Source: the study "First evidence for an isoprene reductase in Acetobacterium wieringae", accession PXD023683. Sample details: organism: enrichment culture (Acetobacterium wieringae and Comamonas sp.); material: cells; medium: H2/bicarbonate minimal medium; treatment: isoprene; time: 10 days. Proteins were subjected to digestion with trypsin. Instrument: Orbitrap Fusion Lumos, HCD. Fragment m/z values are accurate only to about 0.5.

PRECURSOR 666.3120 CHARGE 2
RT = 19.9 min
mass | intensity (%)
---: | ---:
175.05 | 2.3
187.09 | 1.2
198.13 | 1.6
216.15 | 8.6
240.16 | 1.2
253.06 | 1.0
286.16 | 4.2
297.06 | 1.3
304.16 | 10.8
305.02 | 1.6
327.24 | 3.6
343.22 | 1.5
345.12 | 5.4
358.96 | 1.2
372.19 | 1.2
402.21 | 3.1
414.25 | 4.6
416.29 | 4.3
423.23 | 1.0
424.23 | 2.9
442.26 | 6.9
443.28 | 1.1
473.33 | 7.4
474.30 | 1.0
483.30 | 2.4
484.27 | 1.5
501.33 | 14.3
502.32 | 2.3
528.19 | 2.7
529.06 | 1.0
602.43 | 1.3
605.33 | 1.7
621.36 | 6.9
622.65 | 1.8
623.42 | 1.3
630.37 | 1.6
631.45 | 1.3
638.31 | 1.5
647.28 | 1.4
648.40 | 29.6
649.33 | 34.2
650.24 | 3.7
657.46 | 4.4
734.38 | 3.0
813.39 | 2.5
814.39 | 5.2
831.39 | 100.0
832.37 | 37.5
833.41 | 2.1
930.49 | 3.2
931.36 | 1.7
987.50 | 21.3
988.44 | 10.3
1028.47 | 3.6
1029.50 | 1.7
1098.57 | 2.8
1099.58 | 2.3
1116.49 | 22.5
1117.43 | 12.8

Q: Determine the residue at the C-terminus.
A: R, that is, arginine.

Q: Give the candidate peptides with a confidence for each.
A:
  SKEGVPSNNDER: 99%

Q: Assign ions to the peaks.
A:
y1 +R 175.05
y2 +E 304.16
y5 +NND 647.28
y6 +S 734.38
y7 +P 831.39
y7(2+) 416.29
y8 +V 930.49
y9 +G 987.50
y10 +E 1116.49
b2 +SK 216.15
b3 +E 345.12
b5 +GV 501.33
b10 1028.47
y2-H2O 286.16
y7-H2O 813.39
y7-NH3 814.39
y10-H2O 1098.57
b3-H2O 327.24
b5-H2O 483.30
a5 473.33
b5 iso1 502.32
y7 iso1 832.37
y8 iso1 931.36
y9 iso1 988.44
b10 iso1 1029.50
y10-H2O iso1 1099.58
y10 iso1 1117.43

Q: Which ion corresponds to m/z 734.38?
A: The ion at m/z 734.38 is y6, corresponding to the last 6 residues (SNNDER), charge 1+.

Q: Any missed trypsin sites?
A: The missed-cleavage count is 1, with no cut after K2.